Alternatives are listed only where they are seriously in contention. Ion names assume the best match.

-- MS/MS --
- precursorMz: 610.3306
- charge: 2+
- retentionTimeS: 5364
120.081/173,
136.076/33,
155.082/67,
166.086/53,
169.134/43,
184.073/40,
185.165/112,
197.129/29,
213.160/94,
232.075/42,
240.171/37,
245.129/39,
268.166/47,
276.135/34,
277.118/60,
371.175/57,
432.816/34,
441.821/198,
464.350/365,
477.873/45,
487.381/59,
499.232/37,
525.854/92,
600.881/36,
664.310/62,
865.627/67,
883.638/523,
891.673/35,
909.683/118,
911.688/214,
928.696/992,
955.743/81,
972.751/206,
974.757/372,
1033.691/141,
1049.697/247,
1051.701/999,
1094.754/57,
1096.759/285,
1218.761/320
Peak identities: y1 +F 166.09; y6 664.31; b2 +IV 213.16; y2-H2O 276.14; y2-NH3 277.12; a2 185.17; F immonium 120.08
Hits: {"IVFPVPGICQF": 0.90}
Mods: none
Elemental formula: C60H90N12O13S
Intensity explained: 9%
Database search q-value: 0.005
Protein: Inositol 1,4,5-trisphosphate-gated calcium channel ITPR3 (ITPR3, Q14573)
Organism: Homo sapiens
Observed mass: 1218.647 Da

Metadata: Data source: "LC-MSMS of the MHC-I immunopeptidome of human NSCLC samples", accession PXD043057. The sample was prepared from Homo sapiens. Sample details: material: lung tumor tissue; clinical group: non-small cell lung carcinoma; extract: MHC class I immunoprecipitation (W6/32), eluted peptides. Data were acquired on peptides that had not been treated with a protease. Instrument = orbitrap.